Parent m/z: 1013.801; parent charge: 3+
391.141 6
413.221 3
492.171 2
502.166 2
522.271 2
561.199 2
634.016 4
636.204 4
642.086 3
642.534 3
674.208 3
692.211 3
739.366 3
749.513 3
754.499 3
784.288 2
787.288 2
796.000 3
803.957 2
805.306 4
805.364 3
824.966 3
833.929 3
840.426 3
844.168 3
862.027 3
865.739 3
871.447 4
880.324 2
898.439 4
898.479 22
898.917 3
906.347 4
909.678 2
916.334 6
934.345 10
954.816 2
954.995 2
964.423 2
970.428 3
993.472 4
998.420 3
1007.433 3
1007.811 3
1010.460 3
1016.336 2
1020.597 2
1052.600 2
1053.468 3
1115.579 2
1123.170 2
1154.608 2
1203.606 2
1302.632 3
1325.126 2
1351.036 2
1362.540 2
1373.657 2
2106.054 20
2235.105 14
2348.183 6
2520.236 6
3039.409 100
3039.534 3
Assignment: GM(ox)ADEDGLEPTIDKPPEDSQPLEMVGPR - 0.90
PTMs: oxidation on M2
Elemental formula: C127H203N33O49S2
Calculated monoisotopic mass: 3038.3849 Da
Share of listed intensity explained: 64%
Bonds covered: 8 of 27
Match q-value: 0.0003
Residues whose order the peaks leave open: G1-D4, D6-G7, P10-D13, K14-S19, P21-R28
Fragment matches:
m/z 3039.409: parent
m/z 898.479: y8
m/z 2106.054: y19
m/z 2235.105: y20
m/z 934.345: b9
m/z 2348.183: y21
m/z 2520.236: y23
m/z 916.334: b9-H2O
m/z 906.347: a9
m/z 805.306: b8
m/z 840.426: y15^2
m/z 998.420: b19-H2O^2
m/z 674.208: b7-H2O
m/z 1007.433: b19^2
m/z 1007.811: parent-H2O^3
m/z 692.211: b7
m/z 1373.657: y25-H2O^2
m/z 502.166: b5-H2O
m/z 1325.126: y24^2
m/z 787.288: b8-H2O

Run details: The proteins underwent trypsin digestion.